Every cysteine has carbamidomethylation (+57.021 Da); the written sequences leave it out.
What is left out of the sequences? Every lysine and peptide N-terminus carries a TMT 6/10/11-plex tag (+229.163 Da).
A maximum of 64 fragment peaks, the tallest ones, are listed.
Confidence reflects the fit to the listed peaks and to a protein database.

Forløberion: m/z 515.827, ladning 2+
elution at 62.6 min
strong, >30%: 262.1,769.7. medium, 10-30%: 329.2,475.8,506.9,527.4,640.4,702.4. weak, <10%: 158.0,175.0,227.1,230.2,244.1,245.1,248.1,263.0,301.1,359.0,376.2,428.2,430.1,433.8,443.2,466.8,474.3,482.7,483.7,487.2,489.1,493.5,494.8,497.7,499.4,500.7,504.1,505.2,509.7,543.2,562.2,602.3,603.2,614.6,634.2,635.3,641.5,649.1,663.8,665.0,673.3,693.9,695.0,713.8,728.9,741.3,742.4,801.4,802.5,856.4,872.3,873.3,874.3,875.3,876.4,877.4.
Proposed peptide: VVVLESR, low; alternatively VVVIESR, low
The sequence fits with Ile and with Leu.
Assignments for the first candidate: 175.0 y1, 262.1 y2, 603.2 y5, 702.4 y6, 329.2 b1, 428.2 b2, 527.4 b3, 640.4 b4, 769.7 b5, 856.4 b6, 245.1 y2-NH3, 301.1 a1, 506.9 prec-H2O^2, 641.5 b4 isotope

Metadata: The study covers Homo sapiens and Mus musculus. Conditions of this sample: material: hippocampus; tmt channels: Ubqln2 knockout and wild type littermates mixed; method: TMT10-plex SPS-MS3, Orbitrap Fusion; fraction: 8. Digested with trypsin. Fragmentation | CID. Expect fragment mass errors of up to 0.5 m/z.